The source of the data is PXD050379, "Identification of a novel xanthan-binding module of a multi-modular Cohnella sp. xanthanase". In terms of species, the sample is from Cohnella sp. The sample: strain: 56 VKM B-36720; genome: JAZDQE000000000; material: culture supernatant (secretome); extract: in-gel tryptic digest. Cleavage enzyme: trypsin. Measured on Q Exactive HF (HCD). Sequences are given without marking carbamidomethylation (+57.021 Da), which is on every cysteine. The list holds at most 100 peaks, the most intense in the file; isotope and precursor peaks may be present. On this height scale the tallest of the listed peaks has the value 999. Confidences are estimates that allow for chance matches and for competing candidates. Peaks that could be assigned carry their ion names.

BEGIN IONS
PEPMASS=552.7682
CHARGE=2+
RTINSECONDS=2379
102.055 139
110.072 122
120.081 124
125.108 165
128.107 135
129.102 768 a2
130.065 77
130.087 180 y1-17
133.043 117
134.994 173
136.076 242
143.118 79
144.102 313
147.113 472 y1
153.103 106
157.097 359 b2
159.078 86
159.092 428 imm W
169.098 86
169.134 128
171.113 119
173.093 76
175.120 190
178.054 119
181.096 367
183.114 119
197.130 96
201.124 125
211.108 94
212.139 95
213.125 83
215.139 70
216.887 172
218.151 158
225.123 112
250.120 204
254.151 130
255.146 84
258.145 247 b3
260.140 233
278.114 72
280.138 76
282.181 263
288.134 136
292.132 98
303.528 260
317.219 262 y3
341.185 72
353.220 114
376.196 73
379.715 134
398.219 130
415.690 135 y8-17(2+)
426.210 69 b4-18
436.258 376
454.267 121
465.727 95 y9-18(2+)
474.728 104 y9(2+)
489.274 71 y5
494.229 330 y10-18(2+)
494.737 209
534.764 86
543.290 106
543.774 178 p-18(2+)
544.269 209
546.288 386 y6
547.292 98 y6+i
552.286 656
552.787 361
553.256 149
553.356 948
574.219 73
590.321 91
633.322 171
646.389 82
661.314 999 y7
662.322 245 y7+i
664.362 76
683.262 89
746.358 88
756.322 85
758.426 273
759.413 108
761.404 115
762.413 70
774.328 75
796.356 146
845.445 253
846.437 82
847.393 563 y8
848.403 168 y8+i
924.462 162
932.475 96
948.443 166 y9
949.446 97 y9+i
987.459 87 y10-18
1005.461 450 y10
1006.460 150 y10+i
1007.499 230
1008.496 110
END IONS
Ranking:
1. VGTWDGGDGLK (0.99)
Chemical formula: C48H73N13O17; Precursor error: -2.6 ppm; From protein: Sugar ABC transporter substrate-binding protein (KB449_30945, A0ABT6TSU7)